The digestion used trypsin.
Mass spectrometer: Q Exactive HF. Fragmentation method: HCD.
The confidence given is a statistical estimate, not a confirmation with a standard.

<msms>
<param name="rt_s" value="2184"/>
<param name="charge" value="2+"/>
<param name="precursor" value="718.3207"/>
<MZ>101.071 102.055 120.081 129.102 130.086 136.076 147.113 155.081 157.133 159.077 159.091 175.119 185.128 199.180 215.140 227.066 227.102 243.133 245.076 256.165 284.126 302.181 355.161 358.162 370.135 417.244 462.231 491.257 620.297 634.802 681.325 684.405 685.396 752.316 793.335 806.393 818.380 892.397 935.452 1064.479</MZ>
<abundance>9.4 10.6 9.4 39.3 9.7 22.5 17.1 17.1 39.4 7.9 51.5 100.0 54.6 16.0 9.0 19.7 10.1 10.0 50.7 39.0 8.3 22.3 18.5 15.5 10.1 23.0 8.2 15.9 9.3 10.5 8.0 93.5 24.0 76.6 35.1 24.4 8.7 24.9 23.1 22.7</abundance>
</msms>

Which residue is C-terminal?
Residue: lysine (K).

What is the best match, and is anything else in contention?
EDLWVSEDNNSK
Est. probability: 0.99

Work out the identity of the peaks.
147.113 [y1], 462.231 [y4], 793.335 [y7], 892.397 [y8], 245.076 [b2], 358.162 [b3], 129.102 [y1-18], 130.086 [y1-17], 227.066 [b2-18], 102.055 [a1], 159.091 [imm. W]
Apparently also in the isolation window: LAALEESVESQTR/2 at m/z 716.87, with 175.119 [y1], 185.128 [b2], 256.165 [b3], 491.257 [y4], 620.297 [y5], 1064.479 [y9]